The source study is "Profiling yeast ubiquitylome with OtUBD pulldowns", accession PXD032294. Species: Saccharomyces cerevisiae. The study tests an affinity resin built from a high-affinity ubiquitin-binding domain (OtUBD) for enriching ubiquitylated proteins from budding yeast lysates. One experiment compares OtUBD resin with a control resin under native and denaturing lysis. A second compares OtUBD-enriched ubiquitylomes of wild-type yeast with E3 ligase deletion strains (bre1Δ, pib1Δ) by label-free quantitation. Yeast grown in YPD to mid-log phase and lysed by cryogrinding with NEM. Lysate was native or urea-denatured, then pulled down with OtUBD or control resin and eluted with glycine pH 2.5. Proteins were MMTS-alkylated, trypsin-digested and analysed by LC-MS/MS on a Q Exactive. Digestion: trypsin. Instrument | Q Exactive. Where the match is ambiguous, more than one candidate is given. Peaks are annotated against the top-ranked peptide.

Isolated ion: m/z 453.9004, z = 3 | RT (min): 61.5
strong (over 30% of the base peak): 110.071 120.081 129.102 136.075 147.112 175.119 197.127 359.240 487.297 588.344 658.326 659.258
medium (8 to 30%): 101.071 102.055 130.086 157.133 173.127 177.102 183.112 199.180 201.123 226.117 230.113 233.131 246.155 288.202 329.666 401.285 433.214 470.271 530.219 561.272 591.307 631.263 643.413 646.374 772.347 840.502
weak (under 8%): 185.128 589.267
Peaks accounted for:
- y1, 175.119
- y2, 246.155
- y3, 359.240
- y4, 487.297
- y5, 588.344
- b4, 530.219
- b5, 659.258
- b6, 772.347
- y4-NH3, 470.271
- a1, 102.055
- a5, 631.263
- Q immonium, 101.071
Assignment: ERDEEITQLAR
ID confidence: 0.99
Could also be: none in contention
Mods: none
Theoretical neutral mass: 1358.6790 Da
Mass error: +0.3 ppm
Bonds covered: 7 of 10
Source protein: t-SNARE affecting a late Golgi compartment protein 2 (TLG2, Q08144)
Precursor neutral mass: 1358.679 Da
Stretches of unproven order: E1-E4